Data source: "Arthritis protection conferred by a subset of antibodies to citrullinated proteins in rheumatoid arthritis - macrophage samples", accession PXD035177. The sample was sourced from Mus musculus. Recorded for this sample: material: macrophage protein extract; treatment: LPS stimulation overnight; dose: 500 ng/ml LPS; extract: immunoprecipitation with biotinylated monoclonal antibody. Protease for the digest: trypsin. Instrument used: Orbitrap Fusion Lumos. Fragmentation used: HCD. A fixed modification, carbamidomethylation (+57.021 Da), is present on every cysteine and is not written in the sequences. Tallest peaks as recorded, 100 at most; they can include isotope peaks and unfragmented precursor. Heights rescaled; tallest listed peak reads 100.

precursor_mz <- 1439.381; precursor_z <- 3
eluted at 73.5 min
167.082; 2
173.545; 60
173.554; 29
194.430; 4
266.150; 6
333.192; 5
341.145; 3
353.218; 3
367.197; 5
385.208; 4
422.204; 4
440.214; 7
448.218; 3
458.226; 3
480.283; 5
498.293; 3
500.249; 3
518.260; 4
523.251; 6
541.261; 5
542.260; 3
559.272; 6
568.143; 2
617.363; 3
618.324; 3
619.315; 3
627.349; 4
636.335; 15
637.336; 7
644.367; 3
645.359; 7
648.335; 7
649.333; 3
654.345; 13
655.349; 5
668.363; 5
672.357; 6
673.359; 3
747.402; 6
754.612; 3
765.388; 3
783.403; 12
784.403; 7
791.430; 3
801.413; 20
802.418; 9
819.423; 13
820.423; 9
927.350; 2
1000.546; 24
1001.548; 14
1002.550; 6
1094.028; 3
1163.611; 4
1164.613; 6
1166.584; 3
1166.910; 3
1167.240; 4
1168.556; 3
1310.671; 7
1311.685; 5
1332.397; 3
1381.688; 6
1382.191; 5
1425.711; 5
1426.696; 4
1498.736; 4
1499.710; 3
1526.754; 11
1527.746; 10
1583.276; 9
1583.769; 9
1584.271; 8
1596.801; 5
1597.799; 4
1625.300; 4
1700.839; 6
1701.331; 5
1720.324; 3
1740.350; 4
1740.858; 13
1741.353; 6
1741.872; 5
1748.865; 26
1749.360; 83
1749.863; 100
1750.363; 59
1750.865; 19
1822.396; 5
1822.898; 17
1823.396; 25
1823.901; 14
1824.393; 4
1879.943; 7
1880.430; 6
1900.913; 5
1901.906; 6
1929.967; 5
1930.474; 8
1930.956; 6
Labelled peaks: 333.192 [y2], 448.218 [y3], 648.335 [y5], 747.402 [y6], 1000.546 [y9], 1163.611 [y10], 1310.671 [y11], 1425.711 [y12], 1526.754 [y13], 1900.913 [y16], 1700.839 [y30^2+], 1749.360 [y31^2+], 1822.898 [y32^2+], 1929.967 [y34^2+], 458.226 [b5], 559.272 [b6], 672.357 [b7], 819.423 [b8], 1740.350 [y31-H2O^2+], 341.145 [b4-H2O], 440.214 [b5-H2O], 541.261 [b6-H2O], 654.345 [b7-H2O], 801.413 [b8-H2O], 1094.028 [b21-NH3^2+], 791.430 [a8], 353.218 [internal PGVV], 385.208 [internal PSVT], 498.293 [internal PSVTL], 645.359 [internal PSVTLF], 542.260 [b6-H2O iso1], 649.333 [y5 iso1], 655.349 [b7-H2O iso1], 673.359 [b7 iso1], 802.418 [b8-H2O iso1], 820.423 [b8 iso1], 1001.548 [y9 iso1], 1002.550 [y9 iso2], 1164.613 [y10 iso1], 1311.685 [y11 iso1], 1527.746 [y13 iso1], 1701.331 [y30^2+ iso1], 1740.858 [y31-H2O^2+ iso1], 1741.353 [y31-H2O^2+ iso2], 1749.863 [y31^2+ iso1], 1750.363 [y31^2+ iso2], 1750.865 [y31^2+ iso3], 1823.396 [y32^2+ iso1], 1823.901 [y32^2+ iso2], 1824.393 [y32^2+ iso3], 1901.906 [y16 iso1], 1930.474 [y34^2+ iso1]
Leading candidate: SSPSVTLFPPSSEELETN[+0.9840]KATLVCTITDFYPGVVTVDWK
Match probability: 60%
Other candidates: SSPSVTLFPPSSEELETNKATLVCTITDFYPGVVTVDWK with an M+1 precursor (10%); anything else (30%)